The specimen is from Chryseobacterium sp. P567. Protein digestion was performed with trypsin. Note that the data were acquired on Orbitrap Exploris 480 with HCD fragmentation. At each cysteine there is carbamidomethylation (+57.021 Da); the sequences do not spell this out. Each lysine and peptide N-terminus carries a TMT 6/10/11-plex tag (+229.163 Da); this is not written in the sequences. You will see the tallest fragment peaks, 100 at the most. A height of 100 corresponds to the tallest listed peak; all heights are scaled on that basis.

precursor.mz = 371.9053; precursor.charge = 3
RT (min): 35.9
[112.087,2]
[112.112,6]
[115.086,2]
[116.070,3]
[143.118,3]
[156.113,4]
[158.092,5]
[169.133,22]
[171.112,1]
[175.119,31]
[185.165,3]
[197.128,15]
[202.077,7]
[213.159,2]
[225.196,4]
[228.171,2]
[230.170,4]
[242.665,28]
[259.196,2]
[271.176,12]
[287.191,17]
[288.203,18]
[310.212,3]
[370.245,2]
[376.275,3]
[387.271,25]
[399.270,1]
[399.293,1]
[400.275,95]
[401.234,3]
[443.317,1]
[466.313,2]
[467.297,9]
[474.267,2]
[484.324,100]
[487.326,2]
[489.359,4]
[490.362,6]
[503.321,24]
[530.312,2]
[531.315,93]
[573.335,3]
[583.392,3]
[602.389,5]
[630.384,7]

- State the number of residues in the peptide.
  8 amino acid residues.

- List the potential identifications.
  GLMVPVLR (99%)

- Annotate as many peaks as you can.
  112.09 Imm-R-NH3
158.09 y1-NH3
169.13 int. VP-CO
175.12 y1
185.17 int. VL-CO
197.13 int. VP
213.16 int. VL
230.17 tag ion
242.67 y4++
259.20 a1
271.18 y2-NH3
287.19 b1
288.20 y2
310.21 int. PVL
370.25 y3-NH3
387.27 y3
400.28 b2
466.31 y4-H2O
467.30 y4-NH3
484.32 y4
503.32 a3
531.32 b3
583.39 y5
602.39 a4
630.38 b4

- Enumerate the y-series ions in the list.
  y1, y2, y3, y4 and y5.

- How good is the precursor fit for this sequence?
  The calculated m/z is 371.9054, so the error is -0.2 ppm.